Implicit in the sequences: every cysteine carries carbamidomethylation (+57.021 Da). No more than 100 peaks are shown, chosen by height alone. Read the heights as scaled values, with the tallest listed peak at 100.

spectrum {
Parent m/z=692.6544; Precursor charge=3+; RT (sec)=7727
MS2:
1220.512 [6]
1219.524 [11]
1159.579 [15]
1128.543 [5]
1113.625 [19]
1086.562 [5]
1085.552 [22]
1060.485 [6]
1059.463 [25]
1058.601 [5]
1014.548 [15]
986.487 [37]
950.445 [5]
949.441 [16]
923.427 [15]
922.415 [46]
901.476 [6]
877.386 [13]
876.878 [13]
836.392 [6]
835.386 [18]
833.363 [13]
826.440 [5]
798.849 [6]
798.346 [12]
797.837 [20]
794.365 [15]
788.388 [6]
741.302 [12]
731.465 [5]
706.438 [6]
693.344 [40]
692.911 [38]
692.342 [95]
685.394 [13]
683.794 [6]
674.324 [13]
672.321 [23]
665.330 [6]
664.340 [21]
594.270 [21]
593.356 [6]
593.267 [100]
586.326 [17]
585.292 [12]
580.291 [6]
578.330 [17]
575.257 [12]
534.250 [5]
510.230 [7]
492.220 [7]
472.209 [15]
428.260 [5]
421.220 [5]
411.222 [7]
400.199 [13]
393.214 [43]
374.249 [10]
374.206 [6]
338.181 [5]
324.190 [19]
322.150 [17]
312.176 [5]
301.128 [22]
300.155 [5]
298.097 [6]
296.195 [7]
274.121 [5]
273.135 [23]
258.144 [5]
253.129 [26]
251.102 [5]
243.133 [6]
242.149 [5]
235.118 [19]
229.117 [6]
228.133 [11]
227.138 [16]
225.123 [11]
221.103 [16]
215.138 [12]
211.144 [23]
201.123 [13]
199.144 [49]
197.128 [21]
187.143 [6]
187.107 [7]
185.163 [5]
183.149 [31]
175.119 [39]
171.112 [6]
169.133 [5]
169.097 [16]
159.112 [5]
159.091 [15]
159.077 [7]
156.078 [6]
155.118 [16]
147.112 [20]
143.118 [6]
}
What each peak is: {"922.415": "y7", "393.214": "b4-H2O", "175.119": "y1", "1059.463": "y8", "672.321": "y5", "197.128": "a2", "797.837": "y12++", "324.190": "b3", "835.386": "y6", "472.209": "y3", "794.365": "b14-NH3++", "833.363": "y13++", "876.878": "y14++", "877.386": "y14++ isotope", "798.346": "y12++ isotope", "741.302": "y11++", "585.292": "y4", "225.123": "b2", "411.222": "b4", "296.195": "a3", "836.392": "y6 isotope", "798.849": "y12++ 2nd isotope", "683.794": "y10++", "300.155": "ALD internal", "312.176": "y2", "258.144": "VSA internal"}
Ranked matches:
1. (pyro)-QIVSALDFCHSYSICHR 99%
Modified residues: cyclisation to pyroglutamate on the N-terminus
Mass error: +2.9 ppm
Explained intensity: 27%
Stretches of unproven order: Q1-I2, F8-C9

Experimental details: Material from Mus musculus was analysed. The study asks whether activated Gαo directly binds effector proteins in the brain. Gαo complexes were immunopurified from mouse brain lysates pretreated with GDP or GTPγS, with control IgG immunoprecipitations as negative controls, in triplicate, and analysed by LC-MS/MS to find proteins enriched with active Gαo. Conditions of this sample: material: whole brain lysate immunoprecipitate; treatment: anti-Gαo IP, GDP; dose: 100 µM nucleotide; extract: gel plug in-gel tryptic digest. The protease here was trypsin. Instrument: Q Exactive Plus.